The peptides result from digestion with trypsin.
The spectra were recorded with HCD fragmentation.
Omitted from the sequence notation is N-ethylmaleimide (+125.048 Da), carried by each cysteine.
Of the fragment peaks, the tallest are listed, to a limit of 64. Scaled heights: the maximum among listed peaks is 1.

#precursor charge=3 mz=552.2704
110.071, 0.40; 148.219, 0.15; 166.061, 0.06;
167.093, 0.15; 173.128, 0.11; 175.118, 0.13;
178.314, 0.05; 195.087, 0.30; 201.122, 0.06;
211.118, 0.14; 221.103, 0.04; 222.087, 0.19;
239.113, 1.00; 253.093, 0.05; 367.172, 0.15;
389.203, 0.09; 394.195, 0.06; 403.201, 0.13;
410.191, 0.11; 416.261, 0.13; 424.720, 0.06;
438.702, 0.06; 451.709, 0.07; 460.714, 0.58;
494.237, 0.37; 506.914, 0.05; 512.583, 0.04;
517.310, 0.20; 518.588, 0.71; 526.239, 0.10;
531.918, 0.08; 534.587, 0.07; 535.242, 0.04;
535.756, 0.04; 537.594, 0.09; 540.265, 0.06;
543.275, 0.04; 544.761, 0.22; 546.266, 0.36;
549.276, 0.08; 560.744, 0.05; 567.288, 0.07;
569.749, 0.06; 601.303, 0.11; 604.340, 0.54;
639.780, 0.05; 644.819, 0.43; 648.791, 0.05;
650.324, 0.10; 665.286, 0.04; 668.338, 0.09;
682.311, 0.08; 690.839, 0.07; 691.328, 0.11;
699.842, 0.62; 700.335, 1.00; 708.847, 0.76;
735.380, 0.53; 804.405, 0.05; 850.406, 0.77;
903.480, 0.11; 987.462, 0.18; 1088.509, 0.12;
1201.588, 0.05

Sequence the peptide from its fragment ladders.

Precursor m/z 552.2704 at 3+ works out to 1653.789 Da neutral mass.

y ions read from the C-terminal end; the starting point is water plus a proton (19.018):
y1 175.118: +156.100 = R
y 416.261: +241.143 = a gap that may be L/I + Q (this step gives no order)
y 517.310: +101.049 = T
y 604.340: +87.030 = S
y 735.380: +131.040 = M
y 850.406: +115.026 = D
y 987.462: +137.056 = H
y 1088.509: +101.047 = T
y 1201.588: +113.079 = L/I
How far from the last y ion to MH+? 453.21 = residues left unassigned

Reading from the N-terminal end, the b series starts at a proton (1.007):
b2 239.113: +238.106 = a gap that may be H + T (this step gives no order)
b3 367.172: +128.059 = Q
b5 567.288: +200.116 = a gap that may be L/I + S, or T + V (this step gives no order)
b6 668.338: +101.050 = T

The complement of y 1201.588 lies 87.04 from b 367.172: S

Sequence with mass gaps: [gap 238.106]QSLTHDMST[gap 241.143]R. Mass does not tell L from I, so L stands for either.

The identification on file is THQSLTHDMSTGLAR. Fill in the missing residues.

The gap of 238.106 is TH, calculated 238.107.
The gap of 241.143 is GLA, calculated 241.143.
Whole peptide: calculated 1653.789 Da, measured 1653.789.

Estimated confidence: very strong
Annotated peaks: [(175.118, "y1+"), (416.261, "y4+"), (517.310, "y5+"), (604.340, "y6+"), (735.380, "y7+"), (850.406, "y8+"), (987.462, "y9+"), (494.237, "y9++"), (1088.509, "y10+"), (544.761, "y10++"), (1201.588, "y11+"), (601.303, "y11++"), (644.819, "y12++"), (708.847, "y13++"), (518.588, "y14+++"), (239.113, "b2+"), (367.172, "b3+"), (567.288, "b5+"), (668.338, "b6+"), (403.201, "b7++"), (460.714, "b8++"), (526.239, "b9++"), (569.749, "b10++"), (648.791, "b12++"), (535.756, "y10-H2O++"), (699.842, "y13-H2O++"), (700.335, "y13-NH3++"), (221.103, "b2-H2O+"), (549.276, "b5-H2O+"), (650.324, "b6-H2O+"), (394.195, "b7-H2O++"), (451.709, "b8-H2O++"), (560.744, "b10-H2O++"), (639.780, "b12-H2O++"), (211.118, "a2+"), (546.266, "p-H2O+++"), (173.128, "internal SL-CO"), (201.122, "internal SL"), (253.093, "internal HD"), (110.071, "immonium H")]